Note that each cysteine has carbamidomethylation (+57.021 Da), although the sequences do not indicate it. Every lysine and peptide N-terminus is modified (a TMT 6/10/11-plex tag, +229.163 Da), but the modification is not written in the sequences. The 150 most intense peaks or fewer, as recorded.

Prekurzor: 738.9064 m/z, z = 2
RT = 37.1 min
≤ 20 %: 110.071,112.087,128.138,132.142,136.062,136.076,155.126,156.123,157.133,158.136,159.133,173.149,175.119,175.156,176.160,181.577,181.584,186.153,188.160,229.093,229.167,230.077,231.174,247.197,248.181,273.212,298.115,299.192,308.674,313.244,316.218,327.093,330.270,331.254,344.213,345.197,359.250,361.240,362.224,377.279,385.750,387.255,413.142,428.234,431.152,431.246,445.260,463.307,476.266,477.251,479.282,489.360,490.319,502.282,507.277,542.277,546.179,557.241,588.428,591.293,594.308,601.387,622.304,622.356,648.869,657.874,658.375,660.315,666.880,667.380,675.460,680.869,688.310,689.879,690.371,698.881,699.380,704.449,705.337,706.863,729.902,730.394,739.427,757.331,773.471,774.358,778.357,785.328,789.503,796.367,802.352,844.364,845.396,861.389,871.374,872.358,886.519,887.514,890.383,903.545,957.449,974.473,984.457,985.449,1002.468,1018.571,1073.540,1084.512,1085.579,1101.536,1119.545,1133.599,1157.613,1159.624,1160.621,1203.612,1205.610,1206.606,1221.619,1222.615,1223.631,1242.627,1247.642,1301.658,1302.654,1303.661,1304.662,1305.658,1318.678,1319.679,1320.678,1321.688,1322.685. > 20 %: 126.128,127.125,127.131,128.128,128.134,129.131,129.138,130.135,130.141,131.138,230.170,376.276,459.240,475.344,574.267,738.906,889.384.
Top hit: NDDNNSIVK (confidence 99%)
Modifications: only the fixed ones
Calculated monoisotopic mass: 1475.7986 Da
Precursor error: -0.2 ppm
Bond coverage: 8 of 8
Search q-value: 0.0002
Species: Plasmodium falciparum
Neutral mass: 1475.798 Da
Stretches of unproven order: none
Ions assigned: 230.170 = cleaved tag, 127.125 = reporter ion, 128.134 = reporter ion, 129.131 = reporter ion, 128.128 = reporter ion, 127.131 = reporter ion, 130.135 = reporter ion, 129.138 = reporter ion, 131.138 = reporter ion, 126.128 = reporter ion, 376.276 = y1, 130.141 = reporter ion, 738.906 = parent²⁺, 574.267 = b3, 459.240 = b2, 889.384 = b6, 475.344 = y2, 344.213 = b1, 802.352 = b5, 1002.468 = b7, 861.389 = a6, 871.374 = b6-H2O, 688.310 = b4, 1101.536 = b8, 730.394 = parent-NH3²⁺, 588.428 = y3, 675.460 = y4, 974.473 = a7, 984.457 = b7-H2O, 903.545 = y6, 316.218 = a1, 774.358 = a5, 1018.571 = y7, 231.174 = cleaved tag iso1, 872.358 = b6-NH3, 789.503 = y5, 1133.599 = y8, 377.279 = y1 iso1, 729.902 = parent-H2O²⁺, 890.383 = b6 iso1, 660.315 = a4, 1084.512 = b8-NH3, 886.519 = y6-NH3, 1073.540 = a8, 431.246 = a2, 229.093 = int. NN, 230.077 = int. DN, 132.142 = reporter ion iso1, 557.241 = b3-NH3, 128.138 = reporter ion, 785.328 = b5-NH3, 431.152 = int. DNNS, 359.250 = y1-NH3

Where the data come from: Sample origin: Plasmodium falciparum 3D7. Proteolysis: trypsin. The instrument in this experiment was Orbitrap Eclipse; ions were fragmented by HCD.